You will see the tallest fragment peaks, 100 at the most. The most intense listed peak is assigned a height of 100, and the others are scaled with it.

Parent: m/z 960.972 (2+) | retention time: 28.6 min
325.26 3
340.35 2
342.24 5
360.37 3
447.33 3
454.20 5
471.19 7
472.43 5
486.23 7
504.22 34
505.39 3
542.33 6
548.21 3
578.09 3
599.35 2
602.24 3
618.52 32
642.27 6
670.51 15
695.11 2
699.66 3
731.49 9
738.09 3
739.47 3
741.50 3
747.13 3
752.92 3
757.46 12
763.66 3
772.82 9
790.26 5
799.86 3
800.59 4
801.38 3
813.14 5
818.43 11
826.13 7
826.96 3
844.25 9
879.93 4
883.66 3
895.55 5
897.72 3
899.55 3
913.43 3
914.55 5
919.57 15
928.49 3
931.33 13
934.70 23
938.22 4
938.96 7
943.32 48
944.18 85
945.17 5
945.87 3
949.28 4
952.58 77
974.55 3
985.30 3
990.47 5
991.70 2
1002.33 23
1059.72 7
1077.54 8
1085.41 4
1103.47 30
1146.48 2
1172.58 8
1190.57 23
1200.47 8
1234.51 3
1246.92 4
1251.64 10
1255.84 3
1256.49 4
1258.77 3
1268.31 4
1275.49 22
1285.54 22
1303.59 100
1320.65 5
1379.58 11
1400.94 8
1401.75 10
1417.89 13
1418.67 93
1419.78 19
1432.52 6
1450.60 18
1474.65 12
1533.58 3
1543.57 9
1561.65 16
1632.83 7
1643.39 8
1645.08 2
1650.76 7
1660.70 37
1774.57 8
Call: NRAEAGASSSATSINGSVNK
Match confidence: 0.98
Also possible: n/a
Modifications: none
Molecular formula: C75H129N27O32
Calculated mass: 1919.9297 Da
Bonds covered: 16 of 19
From protein: Uncharacterized protein (NPIL_72661, A0A8X6MMH5)
Organism: Nephila pilipes
Stretches of unproven order: N1-R2, A3-E4, N19-K20
Labelled peaks: b3-NH3 (325.26), y3 (360.37), y4 (447.33), b4-NH3 (454.20), b4 (471.19), y5-H2O (486.23), y5 (504.22), y5 13C (505.39), b5 (542.33), b6 (599.35), y6 (618.52), a7 (642.27), b7 (670.51), y7 (731.49), b8 (757.46), y8 (818.43), b9 (844.25), b10-H2O (913.43), y9 (919.57), b10 (931.33), b11-NH3 (985.30), y10 (990.47), b11 (1002.33), y11 (1077.54), b12-H2O (1085.41), b12 (1103.47), y12-H2O (1146.48), b13-H2O (1172.58), b13 (1190.57), y13-NH3 (1234.51), y13 (1251.64), b14-H2O (1285.54), b14 (1303.59), y15 (1379.58), y16 (1450.60), b16 (1474.65), b17-H2O (1543.57), b17 (1561.65), y18 (1650.76), b18 (1660.70)

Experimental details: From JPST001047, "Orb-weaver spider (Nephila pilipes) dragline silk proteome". Source species: Nephila pilipes. Sample conditions: material: dragline silk. Enzyme used for proteolysis: trypsin. Spectra from LTQ Orbitrap. Low-resolution MS/MS; allow 0.5 m/z on fragment masses.